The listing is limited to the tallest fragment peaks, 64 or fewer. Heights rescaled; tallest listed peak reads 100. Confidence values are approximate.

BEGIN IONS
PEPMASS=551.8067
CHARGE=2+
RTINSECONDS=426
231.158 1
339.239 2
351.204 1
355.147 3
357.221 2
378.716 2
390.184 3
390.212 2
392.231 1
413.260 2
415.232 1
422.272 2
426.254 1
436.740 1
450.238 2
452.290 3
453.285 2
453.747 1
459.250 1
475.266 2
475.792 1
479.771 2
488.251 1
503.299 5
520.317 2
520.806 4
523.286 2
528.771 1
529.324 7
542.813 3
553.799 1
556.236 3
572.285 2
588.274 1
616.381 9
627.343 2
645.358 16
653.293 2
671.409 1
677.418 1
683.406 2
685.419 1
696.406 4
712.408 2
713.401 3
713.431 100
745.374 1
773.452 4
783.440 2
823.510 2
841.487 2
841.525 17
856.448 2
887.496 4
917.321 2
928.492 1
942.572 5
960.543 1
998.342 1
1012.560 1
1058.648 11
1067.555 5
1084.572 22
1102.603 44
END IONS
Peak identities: {"390.21": "y3", "503.30": "y4", "616.38": "y5", "713.43": "y6", "357.22": "y6++", "841.53": "y7", "942.57": "y8", "390.18": "b3", "713.40": "b6", "928.49": "b8", "696.41": "y6-NH3", "823.51": "y7-H2O", "1102.60": "precursor", "339.24": "internal KPL", "452.29": "internal PLLQ"}
Suggested sequence: C[+57.0215]TKPLLQSR (very high)
Modified residues: carbamidomethylation on C1
Chemical formula: C46H83N15O14S
Calculated mass: 1101.5965 Da
Precursor error: +2.2 ppm
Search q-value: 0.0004
Observed mass: 1101.599 Da
Order taken from the database: Q7-S8

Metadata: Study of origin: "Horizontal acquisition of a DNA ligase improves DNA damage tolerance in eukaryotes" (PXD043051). Biological source: Adineta vaga. Experimental condition: material: whole animal soluble protein extract. For digestion, trypsin was used. Run on timsTOF Pro.